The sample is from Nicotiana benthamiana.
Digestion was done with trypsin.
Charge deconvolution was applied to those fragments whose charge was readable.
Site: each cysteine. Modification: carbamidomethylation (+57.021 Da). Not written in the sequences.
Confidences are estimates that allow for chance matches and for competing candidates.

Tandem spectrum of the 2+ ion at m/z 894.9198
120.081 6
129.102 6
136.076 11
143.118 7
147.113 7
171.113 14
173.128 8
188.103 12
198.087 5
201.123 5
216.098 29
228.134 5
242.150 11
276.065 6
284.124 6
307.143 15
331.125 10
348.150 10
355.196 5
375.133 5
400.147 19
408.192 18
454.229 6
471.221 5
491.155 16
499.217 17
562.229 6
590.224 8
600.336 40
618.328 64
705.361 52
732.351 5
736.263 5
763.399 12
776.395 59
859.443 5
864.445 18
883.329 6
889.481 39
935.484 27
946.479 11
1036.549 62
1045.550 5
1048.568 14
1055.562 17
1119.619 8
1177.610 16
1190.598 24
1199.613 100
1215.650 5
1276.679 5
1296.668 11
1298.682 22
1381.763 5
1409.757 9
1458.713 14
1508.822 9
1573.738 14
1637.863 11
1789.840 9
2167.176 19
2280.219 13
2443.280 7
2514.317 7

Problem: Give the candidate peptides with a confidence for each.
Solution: NTDCVYFLASPLTCK
P(correct): 99%

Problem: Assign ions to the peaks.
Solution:
| m/z | ion |
|---|---|
| 120.08 | imm. F |
| 129.10 | y1-H2O |
| 136.08 | imm. Y |
| 147.11 | y1 |
| 188.10 | a2 |
| 198.09 | b2-H2O |
| 216.10 | b2 |
| 276.07 | int DC |
| 307.14 | y2 |
| 331.13 | b3 |
| 375.13 | int DCV |
| 408.19 | y3 |
| 491.16 | b4 |
| 562.23 | a5 |
| 590.22 | b5 |
| 618.33 | y5 |
| 705.36 | y6 |
| 736.26 | b6-NH3 |
| 776.40 | y7 |
| 883.33 | b7-NH3 |
| 889.48 | y8 |
| 1036.55 | y9 |
| 1199.61 | y10 |
| 1298.68 | y11 |
| 1458.71 | y12 |
| 1573.74 | y13 |